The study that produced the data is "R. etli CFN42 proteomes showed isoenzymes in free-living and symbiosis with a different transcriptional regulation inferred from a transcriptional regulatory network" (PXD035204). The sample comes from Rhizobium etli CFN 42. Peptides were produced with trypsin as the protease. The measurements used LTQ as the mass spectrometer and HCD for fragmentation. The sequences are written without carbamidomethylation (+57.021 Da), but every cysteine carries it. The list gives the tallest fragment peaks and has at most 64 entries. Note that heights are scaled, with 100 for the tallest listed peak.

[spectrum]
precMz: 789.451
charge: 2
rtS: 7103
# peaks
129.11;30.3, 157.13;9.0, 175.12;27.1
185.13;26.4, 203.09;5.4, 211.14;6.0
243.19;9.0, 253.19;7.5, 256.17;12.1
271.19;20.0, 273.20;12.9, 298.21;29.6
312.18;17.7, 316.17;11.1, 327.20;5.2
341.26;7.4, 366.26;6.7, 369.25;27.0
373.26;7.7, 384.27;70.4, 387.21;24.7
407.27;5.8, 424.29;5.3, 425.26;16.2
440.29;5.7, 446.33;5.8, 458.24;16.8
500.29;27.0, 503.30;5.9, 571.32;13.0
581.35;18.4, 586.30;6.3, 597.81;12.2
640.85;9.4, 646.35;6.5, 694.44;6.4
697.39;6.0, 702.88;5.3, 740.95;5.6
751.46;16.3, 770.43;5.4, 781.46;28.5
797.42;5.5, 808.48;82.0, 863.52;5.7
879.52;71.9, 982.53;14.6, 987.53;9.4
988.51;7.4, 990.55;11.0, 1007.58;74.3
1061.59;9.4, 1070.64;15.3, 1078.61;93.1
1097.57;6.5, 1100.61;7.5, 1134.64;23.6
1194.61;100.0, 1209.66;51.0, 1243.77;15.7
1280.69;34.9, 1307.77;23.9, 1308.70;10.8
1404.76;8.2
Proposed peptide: LAIAMAQAGGLGVIHR
Conf.: 99%
PTMs: none | Formula: C69H120N22O18S | Intensity explained: 58% | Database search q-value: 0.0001 | Source protein: Inosine-5'-monophosphate dehydrogenase (guaB, Q2KC31) | Location: 62-77 | Precursor neutral mass: 1576.887 Da | Residues the ladder does not order: L1-A2, G12-V13
Annotated peaks: 157.13 = a2 | 175.12 = y1 | 185.13 = b2 | 203.09 = int AM | 256.17 = int AIA | 298.21 = b3 | 312.18 = y2 | 316.17 = int IAM | 327.20 = int GLGV | 341.26 = a4 | 369.25 = b4 | 387.21 = int AIAM | 425.26 = y3 | 500.29 = b5 | 571.32 = b6 | 581.35 = y5 | 640.85 = y13^2 | 694.44 = y6 | 697.39 = y14^2 | 751.46 = y7 | 770.43 = b8 | 808.48 = y8 | 879.52 = y9 | 990.55 = y10-17 | 1007.58 = y10 | 1061.59 = y11-17 | 1078.61 = y11 | 1209.66 = y12 | 1280.69 = y13